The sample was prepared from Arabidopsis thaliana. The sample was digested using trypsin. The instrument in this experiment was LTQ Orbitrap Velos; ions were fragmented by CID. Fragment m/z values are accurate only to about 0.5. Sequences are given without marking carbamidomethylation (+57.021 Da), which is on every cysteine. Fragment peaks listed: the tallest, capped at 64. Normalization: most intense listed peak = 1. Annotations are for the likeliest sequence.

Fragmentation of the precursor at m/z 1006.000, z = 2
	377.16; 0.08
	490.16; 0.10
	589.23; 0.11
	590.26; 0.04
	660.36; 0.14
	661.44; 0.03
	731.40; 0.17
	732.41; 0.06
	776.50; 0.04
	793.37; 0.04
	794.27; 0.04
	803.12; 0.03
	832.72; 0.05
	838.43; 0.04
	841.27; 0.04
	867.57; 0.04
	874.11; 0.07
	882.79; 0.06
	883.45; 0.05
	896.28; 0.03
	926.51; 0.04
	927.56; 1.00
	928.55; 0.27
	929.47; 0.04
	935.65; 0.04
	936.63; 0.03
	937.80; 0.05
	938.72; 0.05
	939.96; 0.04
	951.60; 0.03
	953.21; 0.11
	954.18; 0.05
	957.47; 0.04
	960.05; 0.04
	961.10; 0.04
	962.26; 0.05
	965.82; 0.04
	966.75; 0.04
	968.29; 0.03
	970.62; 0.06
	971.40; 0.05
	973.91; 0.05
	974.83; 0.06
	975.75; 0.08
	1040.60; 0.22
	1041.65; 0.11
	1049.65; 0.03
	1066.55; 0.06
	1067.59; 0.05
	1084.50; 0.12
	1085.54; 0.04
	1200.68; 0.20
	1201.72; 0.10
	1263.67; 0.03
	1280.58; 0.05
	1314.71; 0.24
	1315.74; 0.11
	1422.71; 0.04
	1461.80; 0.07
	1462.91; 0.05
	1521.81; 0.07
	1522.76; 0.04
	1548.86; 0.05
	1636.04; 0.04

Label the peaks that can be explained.
377.16: y3 +DDK, 490.16: y4 +I, 589.23: y5 +V, 660.36: y6 +A, 731.40: y7 +A, 927.56: y9 +PV, 1040.60: y10 +L, 1200.68: y11 +C, 1314.71: y12 +N, 1461.80: y13 +F, 1548.86: y14 +S, 971.40: b8, 1084.50: b9 +L, 1280.58: b11 +PV, 1422.71: b13 +AA, 1521.81: b14 +V, 793.37: b7-H2O, 1066.55: b9-H2O, 1263.67: b11-NH3, 590.26: y5 M+1, 661.44: y6 M+1, 732.41: y7 M+1, 928.55: y9 M+1, 1041.65: y10 M+1, 1085.54: b9 M+1, 1201.72: y11 M+1, 1315.74: y12 M+1, 1462.91: y13 M+1, 1522.76: b14 M+1

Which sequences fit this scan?
1. VFTDSFNCLPVAAVIDDK [0.99]

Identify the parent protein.
Serine/threonine-protein phosphatase PP1 isozyme 2 (TOPP2, P48482), residues 157 to 174.